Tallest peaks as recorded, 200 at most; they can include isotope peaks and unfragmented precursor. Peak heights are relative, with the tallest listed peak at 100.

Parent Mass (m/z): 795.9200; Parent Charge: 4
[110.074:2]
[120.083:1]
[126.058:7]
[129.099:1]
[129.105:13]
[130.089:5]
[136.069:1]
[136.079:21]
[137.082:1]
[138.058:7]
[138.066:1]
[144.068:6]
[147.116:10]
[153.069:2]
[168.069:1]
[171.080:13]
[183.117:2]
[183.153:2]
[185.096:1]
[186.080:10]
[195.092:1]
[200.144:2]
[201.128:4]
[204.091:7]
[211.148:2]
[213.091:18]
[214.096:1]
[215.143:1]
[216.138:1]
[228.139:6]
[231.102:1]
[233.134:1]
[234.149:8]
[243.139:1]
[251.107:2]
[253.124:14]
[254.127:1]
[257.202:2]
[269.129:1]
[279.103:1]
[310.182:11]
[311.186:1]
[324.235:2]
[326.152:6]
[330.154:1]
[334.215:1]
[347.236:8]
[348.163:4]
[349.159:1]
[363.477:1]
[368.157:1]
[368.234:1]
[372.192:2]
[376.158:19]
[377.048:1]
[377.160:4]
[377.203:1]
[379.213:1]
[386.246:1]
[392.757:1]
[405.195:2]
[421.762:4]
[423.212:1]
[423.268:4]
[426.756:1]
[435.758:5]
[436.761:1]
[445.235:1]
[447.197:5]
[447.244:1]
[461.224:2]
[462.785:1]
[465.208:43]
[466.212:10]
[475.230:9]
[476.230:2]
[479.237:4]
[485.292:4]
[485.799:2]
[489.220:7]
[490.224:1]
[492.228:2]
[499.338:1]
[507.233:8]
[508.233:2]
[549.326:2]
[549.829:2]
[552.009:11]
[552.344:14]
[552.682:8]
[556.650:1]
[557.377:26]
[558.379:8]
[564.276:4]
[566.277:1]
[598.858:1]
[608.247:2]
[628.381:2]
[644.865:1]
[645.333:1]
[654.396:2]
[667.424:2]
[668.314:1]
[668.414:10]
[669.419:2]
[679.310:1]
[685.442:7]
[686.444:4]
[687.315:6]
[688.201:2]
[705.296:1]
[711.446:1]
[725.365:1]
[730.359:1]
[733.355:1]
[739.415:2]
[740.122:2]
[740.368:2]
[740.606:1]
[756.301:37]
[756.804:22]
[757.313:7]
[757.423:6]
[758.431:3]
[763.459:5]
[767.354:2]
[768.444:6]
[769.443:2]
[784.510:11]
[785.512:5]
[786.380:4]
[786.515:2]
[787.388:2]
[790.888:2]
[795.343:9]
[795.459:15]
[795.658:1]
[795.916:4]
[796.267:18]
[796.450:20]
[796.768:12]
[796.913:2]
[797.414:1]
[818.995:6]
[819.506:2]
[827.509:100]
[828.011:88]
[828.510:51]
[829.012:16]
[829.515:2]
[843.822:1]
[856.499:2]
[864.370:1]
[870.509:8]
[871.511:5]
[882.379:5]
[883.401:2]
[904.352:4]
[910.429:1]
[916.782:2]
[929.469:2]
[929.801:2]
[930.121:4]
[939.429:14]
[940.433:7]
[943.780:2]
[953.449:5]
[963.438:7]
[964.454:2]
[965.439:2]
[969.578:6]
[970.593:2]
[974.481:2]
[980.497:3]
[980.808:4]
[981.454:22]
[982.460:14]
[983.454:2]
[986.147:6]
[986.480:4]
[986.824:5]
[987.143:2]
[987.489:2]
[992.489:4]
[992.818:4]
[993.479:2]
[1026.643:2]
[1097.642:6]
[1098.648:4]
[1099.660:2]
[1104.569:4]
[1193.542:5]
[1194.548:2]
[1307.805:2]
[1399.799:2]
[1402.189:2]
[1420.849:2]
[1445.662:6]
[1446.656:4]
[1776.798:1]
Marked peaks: 827.51 is y14++ | 828.01 is y14++ M+1 | 828.51 is y14++ M+2 | 829.01 is y14++ M+3 | 552.34 is y14+++ M+1 | 552.01 is y14+++ | 234.15 is y2 | 552.68 is y14+++ M+2 | 819.00 is y14-NH3++ | 763.46 is y13++ | 130.09 is y1-NH3 | 110.07 is Imm-H | 667.42 is y6-H2O | 334.22 is y6-H2O++ | 216.14 is y2-H2O | 120.08 is Imm-F | 392.76 is y7++
What it could be:
#1 (ac)-SHQDADIEDFKAKKKELEEIVQPIISK | low
#2 HALGYTLHPPSQAVEGQHKDMVRIPVGSR | very low
More than one sequence is compatible with the scan.
Precursor neutral mass: 3179.651 Da

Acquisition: This one is from Homo sapiens. Ion dissociation was performed by HCD.